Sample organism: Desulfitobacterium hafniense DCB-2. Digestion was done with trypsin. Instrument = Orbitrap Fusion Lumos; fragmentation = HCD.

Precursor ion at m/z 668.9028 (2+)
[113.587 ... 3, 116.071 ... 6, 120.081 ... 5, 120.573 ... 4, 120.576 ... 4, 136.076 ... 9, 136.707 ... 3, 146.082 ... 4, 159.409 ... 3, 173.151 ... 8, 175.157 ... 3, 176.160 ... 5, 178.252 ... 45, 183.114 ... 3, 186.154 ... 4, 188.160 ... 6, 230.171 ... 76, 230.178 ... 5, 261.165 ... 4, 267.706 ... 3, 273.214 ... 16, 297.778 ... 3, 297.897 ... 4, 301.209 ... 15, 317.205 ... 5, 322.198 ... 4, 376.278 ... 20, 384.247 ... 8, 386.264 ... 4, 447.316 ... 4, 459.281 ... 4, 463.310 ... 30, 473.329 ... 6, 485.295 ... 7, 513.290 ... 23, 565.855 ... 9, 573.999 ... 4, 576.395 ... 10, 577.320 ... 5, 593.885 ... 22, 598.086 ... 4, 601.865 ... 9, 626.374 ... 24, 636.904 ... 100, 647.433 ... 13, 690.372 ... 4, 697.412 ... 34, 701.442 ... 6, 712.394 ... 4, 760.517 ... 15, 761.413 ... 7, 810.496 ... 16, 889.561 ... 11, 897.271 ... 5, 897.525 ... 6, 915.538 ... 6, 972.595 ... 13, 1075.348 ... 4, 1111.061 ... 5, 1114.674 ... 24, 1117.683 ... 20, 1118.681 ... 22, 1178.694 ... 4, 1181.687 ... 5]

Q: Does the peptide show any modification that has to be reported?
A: Affirmative: a TMT 6/10/11-plex tag on the N-terminus, oxidation on M2 and a TMT 6/10/11-plex tag on K8.

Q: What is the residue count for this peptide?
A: The peptide has 8 residues.

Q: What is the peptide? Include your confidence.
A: [+229.1629]-AM[+15.9949]ELALSK[+229.1629] (almost certain)

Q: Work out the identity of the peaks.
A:
230.171	cleaved tag
273.214	a1
301.209	b1
376.278	y1
384.247	b2-CH4SO
463.310	y2
513.290	b3-CH4SO
576.395	y3
626.374	b4-CH4SO
636.904	precursor-CH4SO²⁺
647.433	y4
690.372	b4
697.412	b5-CH4SO
760.517	y5
761.413	b5
810.496	b6-CH4SO
889.561	y6
897.525	b7-CH4SO
972.595	y7-CH4SO

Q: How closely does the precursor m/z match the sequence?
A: The error is +5.4 ppm relative to the theoretical m/z of 668.8992.